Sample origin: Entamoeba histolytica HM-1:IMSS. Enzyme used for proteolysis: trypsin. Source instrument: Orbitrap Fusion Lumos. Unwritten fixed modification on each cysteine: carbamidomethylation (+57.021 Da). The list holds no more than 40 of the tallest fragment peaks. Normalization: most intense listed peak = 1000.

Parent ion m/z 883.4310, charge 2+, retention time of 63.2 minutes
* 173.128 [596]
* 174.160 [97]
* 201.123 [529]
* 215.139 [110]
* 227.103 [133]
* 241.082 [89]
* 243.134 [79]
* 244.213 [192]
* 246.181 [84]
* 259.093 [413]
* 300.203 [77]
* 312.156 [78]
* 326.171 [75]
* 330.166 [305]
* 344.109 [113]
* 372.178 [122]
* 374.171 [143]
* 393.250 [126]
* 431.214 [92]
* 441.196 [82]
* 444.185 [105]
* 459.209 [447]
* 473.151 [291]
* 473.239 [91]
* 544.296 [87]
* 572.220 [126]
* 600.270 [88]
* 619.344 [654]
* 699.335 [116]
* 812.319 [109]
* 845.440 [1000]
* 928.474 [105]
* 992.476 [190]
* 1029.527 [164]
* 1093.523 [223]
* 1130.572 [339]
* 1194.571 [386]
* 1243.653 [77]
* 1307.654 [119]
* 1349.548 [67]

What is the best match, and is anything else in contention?
SLEEITTM[Oxidation]PEPEFVK
Match probability: 0.99
Other possibilities: none found

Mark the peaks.
a2 at 173.13 | b2 at 201.12 | int(IT) at 215.14 | int(PE) at 227.10 | int(EE-H2O) at 241.08 | int(LE) at 243.13 | y2 at 246.18 | int(EE) at 259.09 | b3-H2O at 312.16 | b3 at 330.17 | int(LEE) at 372.18 | int(PEF) at 374.17 | y3 at 393.25 | a4 at 431.21 | b4-H2O at 441.20 | b4 at 459.21 | int(PEFV) at 473.24 | int(PEPEF) at 600.27 | y5 at 619.34 | int(PEPEFV) at 699.34 | y7 at 845.44 | y8-CH4SO at 928.47 | y8 at 992.48 | y9-CH4SO at 1029.53 | y9 at 1093.52 | y10-CH4SO at 1130.57 | y10 at 1194.57 | y11-CH4SO at 1243.65 | y11 at 1307.65

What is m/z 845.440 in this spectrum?
It is y7 at m/z 845.440: the last 7 residues (PEPEFVK), charge 1+.

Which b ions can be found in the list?
b2, b3 and b4.

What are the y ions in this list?
y2, y3, y5, y7, y8, y9, y10 and y11.